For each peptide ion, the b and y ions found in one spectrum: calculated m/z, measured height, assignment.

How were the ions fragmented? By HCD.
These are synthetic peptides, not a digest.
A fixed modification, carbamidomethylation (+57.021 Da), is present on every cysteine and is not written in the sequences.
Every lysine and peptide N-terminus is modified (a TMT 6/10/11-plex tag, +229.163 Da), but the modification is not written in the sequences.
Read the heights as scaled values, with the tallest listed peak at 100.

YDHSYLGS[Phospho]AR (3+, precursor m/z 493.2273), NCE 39
175.12	24	y1+
246.16	10	y2+
323.16	45	b3++
366.68	23	b4++
393.23	6	b1+
448.21	3	b5++
508.26	100	b2+
645.32	10	b3+
732.35	5	b4+
895.41	1	b5+

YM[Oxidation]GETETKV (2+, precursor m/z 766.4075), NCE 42
393.23	100	b1+
475.34	62	y2+
540.27	7	b2+
576.39	53	y3+
705.43	38	y4+
726.33	3	b4+
806.48	28	y5+
935.52	6	y6+
992.55	28	y7+
1139.58	3	y8+

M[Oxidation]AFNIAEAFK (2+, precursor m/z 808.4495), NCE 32
376.28	100	y1+
377.21	50	b1+
523.34	50	y2+
594.38	75	y3+
709.35	25	b4+
723.42	50	y4+
822.44	25	b5+
907.55	25	y6+
1021.59	50	y7+
1168.66	50	y8+
1239.69	50	y9+

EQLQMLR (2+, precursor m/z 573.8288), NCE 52
175.12	66	y1+
288.20	7	y2+
359.21	67	b1+
419.24	4	y3+
487.27	100	b2+
547.30	2	y4+
600.36	21	b3+
660.39	2	y5+
728.41	8	b4+
788.44	2	y6+

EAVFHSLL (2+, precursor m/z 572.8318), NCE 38
132.10	2	y1+
245.19	2	y2+
359.21	6	b1+
393.73	6	y7++
407.23	48	b5++
430.25	18	b2+
450.74	49	b6++
469.28	3	y4+
529.32	60	b3+
676.39	100	b4+
786.45	1	y7+
813.45	3	b5+

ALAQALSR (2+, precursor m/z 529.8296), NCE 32
175.12	76	y1+
262.15	8	y2+
301.21	44	b1+
375.24	4	y3+
414.29	29	b2+
446.27	8	y4+
485.33	26	b3+
574.33	12	y5+
613.39	53	b4+
645.37	32	y6+
684.42	100	b5+
758.45	45	y7+
797.51	51	b6+
884.54	31	b7+

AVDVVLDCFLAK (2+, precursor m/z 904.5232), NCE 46
301.21	38	b1+
376.28	16	y1+
400.28	14	b2+
447.31	13	y2+
515.30	100	b3+
560.40	5	y3+
614.37	28	b4+
707.47	2	y4+
713.44	14	b5+
826.52	3	b6+
867.50	2	y5+
941.55	6	b7+
1101.58	1	b8+

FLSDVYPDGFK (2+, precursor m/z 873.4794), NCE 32
376.28	22	y1+
377.24	37	b1+
490.32	27	b2+
523.34	5	y2+
577.35	11	b3+
580.37	100	y3+
692.38	84	b4+
695.39	5	y4+
791.45	44	b5+
792.45	92	y5+
954.51	44	b6+
955.51	49	y6+
1051.57	1	b7+
1054.58	24	y7+
1166.59	33	b8+
1169.60	7	y8+
1223.61	2	b9+
1256.64	13	y9+
1369.72	10	y10+

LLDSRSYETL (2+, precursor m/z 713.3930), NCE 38
132.10	6	y1+
233.15	14	y2+
343.25	28	b1+
407.75	13	b5++
451.27	9	b6++
456.34	15	b2+
532.80	7	b7++
571.37	96	b3+
597.32	33	b8++
647.85	12	b9++
658.40	7	b4+
855.42	100	y7+
970.45	9	y8+
1083.53	18	y9+
1193.64	2	b8+

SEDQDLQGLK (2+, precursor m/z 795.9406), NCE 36
317.20	16	b1+
376.28	61	y1+
446.24	21	b2+
489.36	14	y2+
546.38	55	y3+
561.27	86	b3+
674.44	24	y4+
689.33	12	b4+
787.52	44	y5+
804.36	100	b5+
902.55	12	y6+
917.44	23	b6+
1030.61	28	y7+
1045.50	27	b7+
1102.52	20	b8+
1145.64	10	y8+
1215.61	16	b9+
1274.68	6	y9+

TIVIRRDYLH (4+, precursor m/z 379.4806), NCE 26
156.08	68	y1+
269.16	5	y2+
323.56	6	b6+++
324.85	1	y7+++
331.22	26	b1+
361.90	100	b7+++
395.57	1	y9+++
406.78	1	b5++
416.25	37	b8+++
432.22	7	y3+
444.30	50	b2+
453.95	39	b9+++
486.77	4	y7++
536.31	8	y8++
542.35	3	b7++
543.37	9	b3+
592.85	11	y9++
623.88	4	b8++

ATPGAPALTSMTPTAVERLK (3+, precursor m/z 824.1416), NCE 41
301.21	67	b1+
323.23	8	y3++
376.28	31	y1+
402.26	67	b2+
472.81	3	y6++
489.36	15	y2+
556.33	32	b4+
571.86	28	y8++
622.38	7	y9++
627.37	100	b5+
645.46	11	y3+
687.90	3	y10++
724.42	5	b6+
731.42	3	y11++
774.50	3	y4+
781.94	5	y12++
795.46	44	b7+
838.48	7	y13++
873.57	5	y5+
908.54	8	b8+
922.53	13	y15++
944.61	3	y6+
1009.59	3	b9+
1035.08	6	y18++
1045.66	5	y7+
1096.62	3	b10+
1142.71	49	y8+
1374.80	6	y10+
1461.83	12	y11+
1562.88	6	y12+

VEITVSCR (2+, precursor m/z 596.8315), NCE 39
175.12	63	y1+
329.24	42	b1+
335.15	13	y2+
422.18	14	y3+
458.28	100	b2+
521.25	10	y4+
571.37	54	b3+
622.30	14	y5+
672.41	61	b4+
735.38	26	y6+
771.48	13	b5+
858.51	7	b6+
864.42	24	y7+